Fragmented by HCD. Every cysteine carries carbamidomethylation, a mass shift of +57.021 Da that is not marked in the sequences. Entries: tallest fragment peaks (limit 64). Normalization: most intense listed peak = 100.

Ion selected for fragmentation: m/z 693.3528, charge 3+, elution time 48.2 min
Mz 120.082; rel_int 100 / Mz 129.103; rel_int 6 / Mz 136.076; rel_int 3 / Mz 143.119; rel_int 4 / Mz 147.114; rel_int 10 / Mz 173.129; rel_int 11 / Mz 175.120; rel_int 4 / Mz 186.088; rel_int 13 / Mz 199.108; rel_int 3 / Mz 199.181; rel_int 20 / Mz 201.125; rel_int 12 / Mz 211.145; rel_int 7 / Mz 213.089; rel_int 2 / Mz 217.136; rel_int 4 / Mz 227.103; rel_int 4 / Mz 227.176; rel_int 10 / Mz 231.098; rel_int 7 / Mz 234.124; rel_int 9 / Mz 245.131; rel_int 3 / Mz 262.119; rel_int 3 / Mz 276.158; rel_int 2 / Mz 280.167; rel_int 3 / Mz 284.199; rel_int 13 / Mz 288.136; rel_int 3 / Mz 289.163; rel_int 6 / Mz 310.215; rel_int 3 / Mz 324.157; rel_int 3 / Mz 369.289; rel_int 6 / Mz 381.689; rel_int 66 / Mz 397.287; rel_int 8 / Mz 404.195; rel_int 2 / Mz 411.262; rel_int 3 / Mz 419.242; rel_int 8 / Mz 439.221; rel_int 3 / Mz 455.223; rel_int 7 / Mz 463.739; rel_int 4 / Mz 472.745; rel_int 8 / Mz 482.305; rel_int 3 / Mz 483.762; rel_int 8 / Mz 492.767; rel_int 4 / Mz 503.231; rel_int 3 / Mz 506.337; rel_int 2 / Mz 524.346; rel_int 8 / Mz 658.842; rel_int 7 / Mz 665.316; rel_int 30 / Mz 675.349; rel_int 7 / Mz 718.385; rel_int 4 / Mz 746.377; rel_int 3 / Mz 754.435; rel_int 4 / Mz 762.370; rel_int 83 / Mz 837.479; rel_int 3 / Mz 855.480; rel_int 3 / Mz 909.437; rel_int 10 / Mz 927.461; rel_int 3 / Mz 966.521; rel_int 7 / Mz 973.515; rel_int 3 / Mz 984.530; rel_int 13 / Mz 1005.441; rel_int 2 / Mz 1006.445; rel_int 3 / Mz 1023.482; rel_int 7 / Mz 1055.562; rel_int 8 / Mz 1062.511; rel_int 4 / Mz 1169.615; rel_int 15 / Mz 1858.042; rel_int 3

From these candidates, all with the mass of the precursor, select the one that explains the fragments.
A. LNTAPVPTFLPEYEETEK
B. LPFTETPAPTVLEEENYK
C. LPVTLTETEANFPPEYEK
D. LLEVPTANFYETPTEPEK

Option C, LPVTLTETEANFPPEYEK.

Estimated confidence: near certain
Fragment annotation:
y1	147.114
y2	276.158
y3	439.221
y5	665.316
y6	762.370
y6²⁺	381.689
y7	909.437
y7²⁺	455.223
y8	1023.482
b2	211.145
b3	310.215
b4	411.262
b5	524.346
b7	754.435
b8	855.480
b9	984.530
b10	1055.562
b11	1169.615
y1-H2O	129.103
y5-H2O²⁺	324.157
y8-NH3	1006.445
b5-H2O	506.337
b8-H2O	837.479
b9-H2O	966.521
VT-CO internal	173.129
AN internal	186.088
PE-CO internal	199.108
VT internal	201.125
TE-H2O internal	213.089
FP-CO internal	217.136
PE internal	227.103
TE internal	231.098
NF-CO internal	234.124
FP internal	245.131
NF internal	262.119
imm F	120.082
imm Y	136.076